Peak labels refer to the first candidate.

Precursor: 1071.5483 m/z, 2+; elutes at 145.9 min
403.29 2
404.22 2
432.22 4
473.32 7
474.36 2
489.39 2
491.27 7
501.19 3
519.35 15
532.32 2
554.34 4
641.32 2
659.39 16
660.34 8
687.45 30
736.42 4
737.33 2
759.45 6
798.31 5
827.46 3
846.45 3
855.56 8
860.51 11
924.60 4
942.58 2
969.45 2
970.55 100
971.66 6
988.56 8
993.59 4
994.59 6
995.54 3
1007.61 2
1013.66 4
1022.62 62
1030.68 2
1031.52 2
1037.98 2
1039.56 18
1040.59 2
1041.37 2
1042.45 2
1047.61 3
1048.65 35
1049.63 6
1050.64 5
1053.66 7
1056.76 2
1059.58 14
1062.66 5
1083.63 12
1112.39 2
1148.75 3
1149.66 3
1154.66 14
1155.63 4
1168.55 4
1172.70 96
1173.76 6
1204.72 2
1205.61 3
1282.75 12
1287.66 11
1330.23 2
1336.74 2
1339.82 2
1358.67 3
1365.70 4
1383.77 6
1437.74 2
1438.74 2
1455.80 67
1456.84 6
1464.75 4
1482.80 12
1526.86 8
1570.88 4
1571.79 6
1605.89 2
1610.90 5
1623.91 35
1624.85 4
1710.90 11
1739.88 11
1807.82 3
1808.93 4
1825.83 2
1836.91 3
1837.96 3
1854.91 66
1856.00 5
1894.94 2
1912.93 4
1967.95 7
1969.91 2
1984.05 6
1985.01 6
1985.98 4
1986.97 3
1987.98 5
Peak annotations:
403.29 y3 +DLR
532.32 y4 +E
759.45 y6 +VQ
860.51 y7 +T
988.56 y8 +Q
1059.58 y9 +A
1172.70 y10 +I
1287.66 y11 +D
1358.67 y12 +A
1455.80 y13 +P
1526.86 y14 +A
1623.91 y15 +P
1710.90 y16 +S
432.22 b2 +[+229.1629]-SS[+27.9949]
519.35 b3 +S
687.45 b5 +PA
855.56 b7 +PA
970.55 b8 +D
1083.63 b9 +I
1154.66 b10 +A
1282.75 b11 +Q
1383.77 b12 +T
1482.80 b13 +V
1610.90 b14 +Q
1739.88 b15 +E
1854.91 b16 +D
1967.95 b17 +L
1437.74 y13-H2O
1438.74 y13-NH3
1605.89 y15-H2O
1365.70 b12-H2O
1464.75 b13-H2O
1836.91 b16-H2O
404.22 a2
491.27 a3
659.39 a5
827.46 a7
942.58 a8
1062.66 prec-H2O++
971.66 b8 isotope
1173.76 y10 isotope
1456.84 y13 isotope
1624.85 y15 isotope
1856.00 b16 isotope
Putative peptide: [+229.1629]-SS[+27.9949]SPAPADIAQTVQEDLR
How sure: moderate, 65%
Competing matches: [+229.1629]-SSS[+27.9949]PAPADIAQTVQEDLR [very low, 20%]; [+229.1629]-S[+27.9949]SSPAPADIAQTVQEDLR [very low, 5%]
Same sequence; the site is what is uncertain.
From protein: Ras GTPase-activating protein-binding protein 1 (G3BP1, Q13283); Location: 230-247; Protein's organism: Homo sapiens

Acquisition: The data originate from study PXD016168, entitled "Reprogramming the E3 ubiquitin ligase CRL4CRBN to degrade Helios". Derived from Homo sapiens. Conditions of this sample: run type: fraction series; strain: Jurkat; material: cells; health: T-cell acute lymphoblastic leukemia cell line; time: 4 hours; tmt channels: vehicle (DMSO) x3, ALV1 1 µM, ALV2 1 µM; fraction: 24. enzyme=trypsin. The peptide ions were fragmented by CID; the mass spectrometer was Orbitrap Fusion Lumos. Expect fragment mass errors of up to 0.5 m/z.